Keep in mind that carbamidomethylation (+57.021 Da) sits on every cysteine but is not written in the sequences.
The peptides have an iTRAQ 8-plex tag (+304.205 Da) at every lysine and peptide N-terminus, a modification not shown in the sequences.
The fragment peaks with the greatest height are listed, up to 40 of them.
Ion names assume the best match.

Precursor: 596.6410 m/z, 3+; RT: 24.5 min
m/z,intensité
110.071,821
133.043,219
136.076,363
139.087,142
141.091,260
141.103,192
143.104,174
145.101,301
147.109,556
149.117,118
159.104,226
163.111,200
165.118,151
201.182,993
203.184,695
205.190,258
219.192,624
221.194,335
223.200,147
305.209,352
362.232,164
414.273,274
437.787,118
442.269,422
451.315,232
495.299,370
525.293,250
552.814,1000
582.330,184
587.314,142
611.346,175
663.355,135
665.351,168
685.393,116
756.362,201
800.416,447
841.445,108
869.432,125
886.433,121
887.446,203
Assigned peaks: 451.315 y1; 611.346 y2; 362.232 b1; 525.293 b2; 756.362 b4; 110.071 imm H; 133.043 imm C(cam); 136.076 imm Y; 305.209 whole tag
Putative peptide: GYACVAGGHCK
How sure: 99%
Close rivals: n/a
Elemental formula: C62[13C]14H122N22[15N]2O21S2
Error: -3.2 ppm
Intensity explained: 23%
Backbone bonds with an ion: 5 of 10
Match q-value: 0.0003
Measured neutral mass: 1786.901 Da
Residues whose order the peaks leave open: A3-C4, V5-H9

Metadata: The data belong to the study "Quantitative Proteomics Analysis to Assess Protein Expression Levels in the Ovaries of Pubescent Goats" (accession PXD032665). This sample is of Capra hircus origin. Experimental condition: strain: Anhui white goat; material: ovary; itraq mix: prepubertal and pubertal ovaries. The digest was prepared with trypsin. The mass spectrometer was Q Exactive HF.